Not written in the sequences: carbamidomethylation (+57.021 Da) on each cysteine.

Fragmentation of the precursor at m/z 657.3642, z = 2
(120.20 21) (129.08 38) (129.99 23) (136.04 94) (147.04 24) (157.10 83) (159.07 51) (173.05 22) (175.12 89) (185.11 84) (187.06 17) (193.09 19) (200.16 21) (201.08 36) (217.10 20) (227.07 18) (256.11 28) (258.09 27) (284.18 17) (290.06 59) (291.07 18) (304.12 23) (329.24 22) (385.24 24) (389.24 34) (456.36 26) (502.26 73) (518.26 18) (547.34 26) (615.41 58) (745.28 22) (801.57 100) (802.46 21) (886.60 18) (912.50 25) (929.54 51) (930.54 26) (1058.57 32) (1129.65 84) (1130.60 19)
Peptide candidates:
- ALAEQWLLVDR [0.99]
PTMs: none | Precursor error: -0.1 ppm | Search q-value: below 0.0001 | Protein: SEC-C motif domain protein (MSMEI_1247, I7FFT2) | Precursor neutral mass: 1312.714 Da | Order not shown by the fragments: A1-L2
Annotated peaks: 157.10 a2; 159.07 Imm-W; 175.12 y1; 185.11 b2; 256.11 b3; 290.06 y2; 385.24 b4; 389.24 y3; 456.36 y7-H2O++; 502.26 y4; 615.41 y5; 801.57 y6; 802.46 y6 isotope; 912.50 y7-NH3; 929.54 y7; 930.54 y7 isotope; 1058.57 y8; 1129.65 y9; 1130.60 y9 isotope

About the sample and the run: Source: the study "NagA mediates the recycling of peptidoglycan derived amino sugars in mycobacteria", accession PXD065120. Species of origin: Mycolicibacterium smegmatis. Sample conditions: material: whole cells; medium: Middlebrook 7H9; time: mid-exponential phase (OD600 0.8); genotype: nagA deletion mutant. Protein cleavage by trypsin. The instrument in this experiment was Orbitrap Fusion. Low-resolution MS/MS; allow 0.5 m/z on fragment masses.